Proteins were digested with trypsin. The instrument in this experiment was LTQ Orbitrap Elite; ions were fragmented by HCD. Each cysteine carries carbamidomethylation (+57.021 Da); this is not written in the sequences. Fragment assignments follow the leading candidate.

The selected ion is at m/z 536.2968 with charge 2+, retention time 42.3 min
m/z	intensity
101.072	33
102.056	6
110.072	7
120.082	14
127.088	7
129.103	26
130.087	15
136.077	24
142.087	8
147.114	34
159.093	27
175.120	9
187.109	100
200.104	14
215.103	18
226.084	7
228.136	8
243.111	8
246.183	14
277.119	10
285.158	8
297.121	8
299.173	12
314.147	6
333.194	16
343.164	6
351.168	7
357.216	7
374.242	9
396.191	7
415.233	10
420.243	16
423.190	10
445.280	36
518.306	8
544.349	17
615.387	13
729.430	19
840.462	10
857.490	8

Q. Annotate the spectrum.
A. y1 at 147.114, y2 at 246.183, y3 at 374.242, y4 at 445.280, y5 at 544.349, y6 at 615.387, y7 at 729.430, y8 at 857.490, b2 at 215.103, b3 at 343.164, y1-H2O at 129.103, y1-NH3 at 130.087, y3-NH3 at 357.216, y8-NH3 at 840.462, a2 at 187.109, internal AQ at 200.104, internal VQ at 228.136, internal QN at 243.111, internal NAV at 285.158, internal VAQ at 299.173, internal QNA at 314.147, imm(Q) at 101.072

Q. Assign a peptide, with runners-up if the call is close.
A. DVQNAVAQVK (confident)